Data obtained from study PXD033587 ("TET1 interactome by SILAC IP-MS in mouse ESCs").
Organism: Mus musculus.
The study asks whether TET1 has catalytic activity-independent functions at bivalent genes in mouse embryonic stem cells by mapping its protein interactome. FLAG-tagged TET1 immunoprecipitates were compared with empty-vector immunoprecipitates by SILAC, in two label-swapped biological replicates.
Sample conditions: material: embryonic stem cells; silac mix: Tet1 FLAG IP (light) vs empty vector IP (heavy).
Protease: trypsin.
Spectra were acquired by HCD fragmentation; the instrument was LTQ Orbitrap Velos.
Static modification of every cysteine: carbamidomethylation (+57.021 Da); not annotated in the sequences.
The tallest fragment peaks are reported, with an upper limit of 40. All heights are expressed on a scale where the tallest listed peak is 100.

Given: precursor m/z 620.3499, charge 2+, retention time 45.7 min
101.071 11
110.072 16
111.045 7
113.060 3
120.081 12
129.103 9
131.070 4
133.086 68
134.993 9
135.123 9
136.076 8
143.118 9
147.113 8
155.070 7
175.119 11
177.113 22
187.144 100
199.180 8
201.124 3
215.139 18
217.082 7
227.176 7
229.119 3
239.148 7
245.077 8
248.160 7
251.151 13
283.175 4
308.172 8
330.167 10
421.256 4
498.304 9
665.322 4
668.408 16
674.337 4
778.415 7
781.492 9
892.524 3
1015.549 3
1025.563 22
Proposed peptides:
* TLDELGIHLTK [firm]
Modified residues: none | Molecular formula: C55H94N14O18 | Calculated mass: 1238.6871 Da | Backbone bonds with an ion: 7 of 10 | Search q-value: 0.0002 | Source protein: 116 kDa U5 small nuclear ribonucleoprotein component (Eftud2, O08810) | Taxon: Mus musculus | Residues the ladder does not order: T1-L2, G6-I7, H8-L9
Explained peaks: y1 (147.11); y2 (248.16); y4 (498.30); y6 (668.41); y7 (781.49); y9 (1025.56); b2 (215.14); b3 (330.17); y1-H2O (129.10); y8-H2O (892.52); a2 (187.14); internal LD-CO (201.12); internal DE-CO (217.08); internal LD (229.12); internal DE (245.08); internal IH (251.15); internal GIH (308.17); internal LGIH (421.26); Imm-H (110.07)